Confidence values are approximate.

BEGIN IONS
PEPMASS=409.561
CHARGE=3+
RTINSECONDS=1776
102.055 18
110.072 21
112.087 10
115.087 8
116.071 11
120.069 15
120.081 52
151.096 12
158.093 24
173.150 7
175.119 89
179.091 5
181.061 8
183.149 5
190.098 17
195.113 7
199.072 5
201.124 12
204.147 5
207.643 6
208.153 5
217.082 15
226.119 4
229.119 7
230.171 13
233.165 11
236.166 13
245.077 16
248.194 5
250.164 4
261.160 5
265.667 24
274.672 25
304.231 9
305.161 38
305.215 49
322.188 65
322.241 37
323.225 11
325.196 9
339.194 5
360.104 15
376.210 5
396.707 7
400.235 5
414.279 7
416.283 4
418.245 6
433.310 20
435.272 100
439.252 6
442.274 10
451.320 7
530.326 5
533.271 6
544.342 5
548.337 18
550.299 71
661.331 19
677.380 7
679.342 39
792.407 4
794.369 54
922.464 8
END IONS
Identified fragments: 102.055 imm. E, 112.087 imm. R-NH3, 120.081 imm. F, 158.093 y1-NH3, 175.119 y1, 201.124 DL-CO internal, 217.082 DE-CO internal, 229.119 DL internal, 233.165 LF-CO internal, 245.077 DE internal, 261.160 LF internal, 265.667 b2-H2O++, 274.672 b2++, 305.161 y2-NH3, 305.215 whole tag, 322.188 y2, 339.194 b3++, 360.104 DED internal, 396.707 b4++, 418.245 y3-NH3, 433.310 b1, 435.272 y3, 530.326 b2-H2O, 533.271 y4-NH3, 548.337 b2, 550.299 y4, 661.331 y5-H2O, 677.380 b3, 679.342 y5, 792.407 b4, 794.369 y6
Plausible peptides: {"(tmtpro)-KDEDLFR": 0.95}
PTMs: a TMTpro tag on the N-terminus; Chemical formula: C48[13C]7H88N12[15N]2O17; Theoretical neutral mass: 1225.6627 Da; Bond coverage: 6 of 6; Source protein: Barrier-to-autointegration factor (BANF1, O75531); Location: 54-60; Protein's organism: Homo sapiens; Precursor neutral mass: 1225.661 Da; Order taken from the database: none

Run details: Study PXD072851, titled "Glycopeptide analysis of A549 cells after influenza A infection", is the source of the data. Experimental condition: organism: Homo sapiens; influenza A virus; strain: A549; material: cells; fraction: F13. Protease used: trypsin. Dissociation method: HCD.